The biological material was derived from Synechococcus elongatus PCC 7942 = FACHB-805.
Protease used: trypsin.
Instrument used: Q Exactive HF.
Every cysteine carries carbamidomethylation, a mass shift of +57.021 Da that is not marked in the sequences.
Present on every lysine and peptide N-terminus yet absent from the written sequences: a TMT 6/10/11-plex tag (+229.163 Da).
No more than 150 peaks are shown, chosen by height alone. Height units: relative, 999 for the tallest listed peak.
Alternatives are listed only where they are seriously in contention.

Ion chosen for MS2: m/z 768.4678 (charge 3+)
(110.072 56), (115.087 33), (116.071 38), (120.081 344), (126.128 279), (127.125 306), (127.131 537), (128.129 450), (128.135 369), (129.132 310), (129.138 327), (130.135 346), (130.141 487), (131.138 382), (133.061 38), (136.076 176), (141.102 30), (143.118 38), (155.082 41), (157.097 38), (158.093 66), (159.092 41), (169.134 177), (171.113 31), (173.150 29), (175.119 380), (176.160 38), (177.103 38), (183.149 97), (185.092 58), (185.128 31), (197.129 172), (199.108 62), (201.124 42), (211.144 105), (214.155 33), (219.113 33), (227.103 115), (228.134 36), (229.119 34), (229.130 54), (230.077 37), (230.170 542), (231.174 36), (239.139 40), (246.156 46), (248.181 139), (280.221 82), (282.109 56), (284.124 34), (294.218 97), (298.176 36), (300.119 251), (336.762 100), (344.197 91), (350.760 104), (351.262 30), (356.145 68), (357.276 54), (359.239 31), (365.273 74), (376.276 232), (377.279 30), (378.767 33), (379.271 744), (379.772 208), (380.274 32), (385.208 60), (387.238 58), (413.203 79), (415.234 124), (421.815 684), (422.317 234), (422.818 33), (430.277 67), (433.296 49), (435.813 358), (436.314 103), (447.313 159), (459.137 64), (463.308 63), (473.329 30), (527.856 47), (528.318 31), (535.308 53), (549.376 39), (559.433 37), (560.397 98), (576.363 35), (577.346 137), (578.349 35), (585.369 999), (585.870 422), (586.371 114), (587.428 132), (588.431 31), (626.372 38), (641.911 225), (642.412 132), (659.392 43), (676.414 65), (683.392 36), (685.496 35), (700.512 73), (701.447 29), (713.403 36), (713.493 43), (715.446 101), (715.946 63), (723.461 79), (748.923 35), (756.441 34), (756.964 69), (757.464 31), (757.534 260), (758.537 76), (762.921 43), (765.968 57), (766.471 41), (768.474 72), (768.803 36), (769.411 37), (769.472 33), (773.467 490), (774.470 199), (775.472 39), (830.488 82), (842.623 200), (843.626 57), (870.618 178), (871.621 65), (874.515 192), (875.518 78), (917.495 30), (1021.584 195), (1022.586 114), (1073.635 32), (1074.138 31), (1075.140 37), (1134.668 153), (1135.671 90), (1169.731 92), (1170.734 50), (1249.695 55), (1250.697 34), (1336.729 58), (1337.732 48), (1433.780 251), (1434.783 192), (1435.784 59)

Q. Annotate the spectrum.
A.
- y1, 175.119
- y2, 246.156
- y3, 359.239
- y4, 430.277
- y5, 577.346
- y6, 676.414
- y7, 773.467
- y7++, 387.238
- y8, 874.515
- y9, 1021.584
- y10, 1134.668
- y11, 1249.695
- y12, 1336.729
- y13, 1433.780
- b1, 587.428
- b1++, 294.218
- b2, 700.512
- b2++, 350.760
- b3, 757.534
- b3++, 379.271
- b4, 870.618
- b4++, 435.813
- b6++, 527.856
- b7, 1169.731
- b7++, 585.369
- b8++, 641.911
- b9++, 715.446
- b10++, 765.968
- y1-NH3, 158.093
- y2-NH3, 229.130
- y6-NH3, 659.392
- y7-NH3, 756.441
- b7-H2O++, 576.363
- b10-H2O++, 756.964
- a1, 559.433
- a4, 842.623
- LG-CO internal, 143.118
- PS-CO internal, 157.097
- PV-CO internal, 169.134
- LG internal, 171.113
- IP-CO internal, 183.149
- PS internal, 185.092
- AI internal, 185.128
- PV internal, 197.129
- TP internal, 199.108
- DL-CO internal, 201.124
- IP internal, 211.144
- FA internal, 219.113
- DL internal, 229.119
- PSD-H2O internal, 282.109
- IPS internal, 298.176
- PSD internal, 300.119
- PVF internal, 344.197
- IPSD internal, 413.203
- PVFA internal, 415.234
- PVFAI internal, 528.318
- imm. F, 120.081
- intact tag, 230.170
- reporter, 126.128
- reporter, 127.125
- reporter, 127.131
- reporter, 128.129
- reporter, 128.135
- reporter, 129.132
- reporter, 129.138
- reporter, 130.135
- reporter, 130.141
- reporter, 131.138
- intact tag isotope, 231.174
- b2++ isotope, 351.262
- b3++ isotope, 379.772
- b3++ 2nd isotope, 380.274
- b4++ isotope, 436.314
- y5 isotope, 578.349
- b7++ isotope, 585.870
- b7++ 2nd isotope, 586.371
- b1 isotope, 588.431
- b8++ isotope, 642.412
- b9++ isotope, 715.946
- b10-H2O++ isotope, 757.464
- b3 isotope, 758.537
- b10++ isotope, 766.471
- y7 isotope, 774.470
- y7 2nd isotope, 775.472
- a4 isotope, 843.626
- b4 isotope, 871.621
- y8 isotope, 875.518
- y9 isotope, 1022.586
- y10 isotope, 1135.671
- b7 isotope, 1170.734
- y11 isotope, 1250.697
- y12 isotope, 1337.732
- y13 isotope, 1434.783
- y13 2nd isotope, 1435.784

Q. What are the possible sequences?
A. KLGIPSDLFTPVFAIAR (confident, 99%)

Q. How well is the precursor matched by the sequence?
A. Error in ppm: -0.1 (calculated m/z 768.4679).

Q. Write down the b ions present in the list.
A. b1, b2, b3, b4, b6, b7, b8, b9 and b10.